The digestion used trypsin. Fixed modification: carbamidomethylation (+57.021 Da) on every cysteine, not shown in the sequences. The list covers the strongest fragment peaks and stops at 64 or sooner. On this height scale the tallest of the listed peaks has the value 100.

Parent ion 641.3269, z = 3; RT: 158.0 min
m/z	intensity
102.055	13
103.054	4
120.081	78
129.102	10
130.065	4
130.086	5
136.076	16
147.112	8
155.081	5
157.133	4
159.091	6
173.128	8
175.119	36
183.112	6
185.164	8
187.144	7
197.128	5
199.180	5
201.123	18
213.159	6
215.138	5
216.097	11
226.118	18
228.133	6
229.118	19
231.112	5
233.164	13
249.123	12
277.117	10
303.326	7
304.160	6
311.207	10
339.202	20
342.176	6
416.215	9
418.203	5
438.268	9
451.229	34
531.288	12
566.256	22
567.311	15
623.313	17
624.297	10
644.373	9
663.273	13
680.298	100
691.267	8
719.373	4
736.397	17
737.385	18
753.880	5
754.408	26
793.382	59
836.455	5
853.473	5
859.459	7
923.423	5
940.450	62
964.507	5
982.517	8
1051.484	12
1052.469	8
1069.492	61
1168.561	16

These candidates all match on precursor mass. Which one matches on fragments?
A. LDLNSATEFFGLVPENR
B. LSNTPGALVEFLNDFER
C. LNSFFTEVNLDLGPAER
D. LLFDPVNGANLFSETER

Result: B, LSNTPGALVEFLNDFER. How many b and y ions match? 3 for A, 16 for B, 3 for C and 2 for D.

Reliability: 0.99
Peak assignments: y1 at 175.119 | y2 at 304.160 | y3 at 451.229 | y3^2 at 226.118 | y4 at 566.256 | y5 at 680.298 | y6 at 793.382 | y7 at 940.450 | y8 at 1069.492 | y9 at 1168.561 | y13^2 at 753.880 | b2 at 201.123 | b4 at 416.215 | b8 at 754.408 | b9 at 853.473 | b10 at 982.517 | y5-17 at 663.273 | y7-17 at 923.423 | y8-18 at 1051.484 | y8-17 at 1052.469 | b2-18 at 183.112 | b7-18 at 623.313 | b7-17 at 624.297 | b8-18 at 736.397 | b8-17 at 737.385 | b9-17 at 836.455 | b10-18 at 964.507 | a2 at 173.128 | internal PG at 155.081 | internal LV-28 at 185.164 | internal LV at 213.159 | internal NT at 216.097 | internal LN at 228.133 | internal VE at 229.118 | internal EF-28 at 249.123 | internal EF at 277.117 | internal PGAL at 339.202 | internal PGALV at 438.268 | internal PGALVE at 567.311 | immonium E at 102.055 | immonium F at 120.081